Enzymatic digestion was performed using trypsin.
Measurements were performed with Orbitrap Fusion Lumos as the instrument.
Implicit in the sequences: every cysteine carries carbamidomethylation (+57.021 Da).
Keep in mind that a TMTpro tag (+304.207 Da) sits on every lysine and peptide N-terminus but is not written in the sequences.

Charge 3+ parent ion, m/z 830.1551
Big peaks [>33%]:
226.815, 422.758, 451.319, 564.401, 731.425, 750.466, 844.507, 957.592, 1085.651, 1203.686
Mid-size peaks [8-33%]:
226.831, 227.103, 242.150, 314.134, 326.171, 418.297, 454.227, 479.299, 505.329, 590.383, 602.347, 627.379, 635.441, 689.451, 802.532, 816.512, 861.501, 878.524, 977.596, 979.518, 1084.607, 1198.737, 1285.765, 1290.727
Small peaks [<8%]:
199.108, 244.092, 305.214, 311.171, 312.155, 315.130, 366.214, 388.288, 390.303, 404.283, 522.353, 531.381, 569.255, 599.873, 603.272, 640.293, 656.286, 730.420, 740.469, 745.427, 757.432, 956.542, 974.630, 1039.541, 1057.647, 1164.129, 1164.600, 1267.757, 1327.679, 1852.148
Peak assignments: y1 +K = 451.319, y2 +L = 564.401, y3 +A = 635.441, y4 +D = 750.466, y5 +Q = 878.524, y6 +V = 977.596, y8 +PE = 1203.686, y8++ = 602.347, y9 +S = 1290.727, b1 +I = 418.297, b2 +S = 505.329, b4 +PE = 731.425, b5 +L = 844.507, b6 +L = 957.592, b7 +Q = 1085.651, b8 +I = 1198.737, b9 +S = 1285.765, y5-NH3 = 861.501, y11-H2O++ = 757.432, b9-H2O = 1267.757, a1 = 390.303, a5 = 816.512, internal PE-CO = 199.108, internal PE = 227.103, internal LQ = 242.150, internal QD = 244.092, internal SPE = 314.134, internal QDA = 315.130, internal PEV = 326.171, internal PEVQ = 454.227, internal PEVQD = 569.255, internal PEVQDA = 640.293, cleaved tag = 305.214
Sequence: ISPELLQISPEVQDALK
ID confidence: firm
Monoisotopic mass: 2487.4445 Da
Intensity explained: 69%
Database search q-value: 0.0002